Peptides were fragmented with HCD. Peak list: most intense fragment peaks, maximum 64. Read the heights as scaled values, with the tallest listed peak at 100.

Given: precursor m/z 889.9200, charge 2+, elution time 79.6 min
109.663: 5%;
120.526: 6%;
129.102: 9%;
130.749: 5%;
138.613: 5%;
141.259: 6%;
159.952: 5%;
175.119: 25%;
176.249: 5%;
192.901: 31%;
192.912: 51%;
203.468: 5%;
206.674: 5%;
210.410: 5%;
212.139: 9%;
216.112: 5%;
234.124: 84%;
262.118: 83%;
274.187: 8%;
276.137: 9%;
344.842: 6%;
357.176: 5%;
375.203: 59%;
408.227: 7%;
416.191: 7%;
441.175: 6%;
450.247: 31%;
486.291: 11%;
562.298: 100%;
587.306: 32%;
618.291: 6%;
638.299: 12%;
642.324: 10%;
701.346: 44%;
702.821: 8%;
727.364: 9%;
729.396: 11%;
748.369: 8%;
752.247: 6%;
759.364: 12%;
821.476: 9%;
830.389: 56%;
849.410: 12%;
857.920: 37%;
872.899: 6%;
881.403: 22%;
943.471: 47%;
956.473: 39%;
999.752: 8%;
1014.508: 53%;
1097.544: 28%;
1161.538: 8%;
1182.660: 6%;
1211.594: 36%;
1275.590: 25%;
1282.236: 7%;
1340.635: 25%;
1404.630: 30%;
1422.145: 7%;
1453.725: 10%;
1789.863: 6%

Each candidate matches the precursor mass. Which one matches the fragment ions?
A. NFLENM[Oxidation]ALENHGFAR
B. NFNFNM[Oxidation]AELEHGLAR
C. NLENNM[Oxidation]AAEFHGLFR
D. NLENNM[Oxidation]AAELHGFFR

Choice A (NFLENM[Oxidation]ALENHGFAR). Looking at matched b and y ions, we get 16 for A, 3 for B, 2 for C and 2 for D.

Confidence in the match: 99%
Labelled peaks: y1+ (175.119), y4+ (450.247), y5+ (587.306), y6+ (701.346), y7+ (830.389), y8+ (943.471), y9+ (1014.508), y10+ (1161.538), y11+ (1275.590), y11++ (638.299), y12+ (1404.630), y12++ (702.821), y13++ (759.364), b2+ (262.118), b3+ (375.203), b5+ (618.291), y10-CH4SO+ (1097.544), y11-CH4SO+ (1211.594), y12-CH4SO+ (1340.635), y13-CH4SO+ (1453.725), y13-CH4SO++ (727.364), a2+ (234.124), precursor-CH4SO++ (857.920), precursor-NH3++ (881.403), internal LEN (357.176)